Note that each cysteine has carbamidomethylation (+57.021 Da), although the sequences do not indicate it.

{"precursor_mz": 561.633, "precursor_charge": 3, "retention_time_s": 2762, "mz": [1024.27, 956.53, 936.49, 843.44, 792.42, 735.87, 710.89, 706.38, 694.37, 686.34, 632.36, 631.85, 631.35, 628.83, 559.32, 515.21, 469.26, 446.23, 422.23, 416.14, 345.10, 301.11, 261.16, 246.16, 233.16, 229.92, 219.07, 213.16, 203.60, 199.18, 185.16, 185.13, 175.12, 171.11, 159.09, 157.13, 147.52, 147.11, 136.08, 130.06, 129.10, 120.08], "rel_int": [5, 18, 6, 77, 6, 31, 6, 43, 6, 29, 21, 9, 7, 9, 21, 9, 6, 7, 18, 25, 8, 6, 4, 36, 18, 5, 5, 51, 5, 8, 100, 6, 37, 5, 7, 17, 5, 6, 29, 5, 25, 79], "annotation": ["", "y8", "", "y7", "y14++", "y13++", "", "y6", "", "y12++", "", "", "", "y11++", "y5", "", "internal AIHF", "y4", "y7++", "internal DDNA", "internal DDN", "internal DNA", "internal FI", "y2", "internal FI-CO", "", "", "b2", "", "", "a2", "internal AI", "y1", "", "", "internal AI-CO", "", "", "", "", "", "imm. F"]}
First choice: VLVDDNAIHFIAEAR (confidence 99%)
Formula: C75H119N21O23
Calculated monoisotopic mass: 1681.8788 Da
Bonds covered: 11 of 14
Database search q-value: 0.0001
From protein: Uncharacterized protein (TGGT1_209600, A0A125YSN2)
Protein positions: 127-141
Neutral mass: 1681.877 Da
Residues the ladder does not order: D5-A7, A12-E13

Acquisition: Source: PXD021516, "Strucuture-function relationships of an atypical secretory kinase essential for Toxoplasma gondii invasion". Organism: Toxoplasma gondii GT1. The proteins had been digested by trypsin. Instrument | Q Exactive Plus.